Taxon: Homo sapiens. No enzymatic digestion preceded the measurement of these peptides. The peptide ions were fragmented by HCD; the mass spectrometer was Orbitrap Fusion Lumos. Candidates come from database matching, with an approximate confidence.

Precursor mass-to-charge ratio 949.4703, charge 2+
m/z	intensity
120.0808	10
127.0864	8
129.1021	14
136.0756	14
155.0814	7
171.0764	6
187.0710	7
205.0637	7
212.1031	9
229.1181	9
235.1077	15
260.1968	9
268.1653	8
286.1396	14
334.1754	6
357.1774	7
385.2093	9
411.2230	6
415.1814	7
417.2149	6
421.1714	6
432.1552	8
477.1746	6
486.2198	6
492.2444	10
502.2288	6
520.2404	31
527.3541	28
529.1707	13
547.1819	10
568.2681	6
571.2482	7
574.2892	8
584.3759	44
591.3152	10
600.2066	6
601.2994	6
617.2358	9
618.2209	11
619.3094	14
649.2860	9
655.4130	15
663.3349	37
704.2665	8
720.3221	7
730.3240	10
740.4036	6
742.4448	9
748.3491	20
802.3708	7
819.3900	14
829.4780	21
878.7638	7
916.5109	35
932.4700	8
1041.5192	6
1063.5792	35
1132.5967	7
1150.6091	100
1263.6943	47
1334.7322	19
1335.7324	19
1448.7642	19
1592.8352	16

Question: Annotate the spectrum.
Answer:
y2: 260.1968
y5: 527.3541
y6: 584.3759
y7: 655.4130
y8: 742.4448
y9: 829.4780
y10: 916.5109
y11: 1063.5792
y12: 1150.6091
y13: 1263.6943
y14: 1334.7322
y15: 1448.7642
y17: 1592.8352
y1-H2O: 129.1021
y12-H2O: 1132.5967
b5-H2O: 432.1552
b6-NH3: 547.1819
b7-CH4SO: 571.2482
b7-H2O: 617.2358
b7-NH3: 618.2209
b8-H2O: 730.3240
int GP-CO: 127.0864
int GP: 155.0814
int M[+15.9949]G: 205.0637
int GPG: 212.1031
int SF: 235.1077
int PGL: 268.1653
imm(F): 120.0808
y14+i: 1335.7324

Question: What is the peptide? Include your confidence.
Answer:
  GTM[+15.9949]GSNALSFSSSAGPGLLK - 0.99

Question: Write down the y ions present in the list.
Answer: y2, y5, y6, y7, y8, y9, y10, y11, y12, y13, y14, y15 and y17.

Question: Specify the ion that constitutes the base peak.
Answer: m/z 1150.6091 corresponds to y12, i.e. the last 12 residues (SFSSSAGPGLLK), charge 1+.

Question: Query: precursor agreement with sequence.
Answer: The deviation from the calculated m/z of 949.4698 is +0.5 ppm.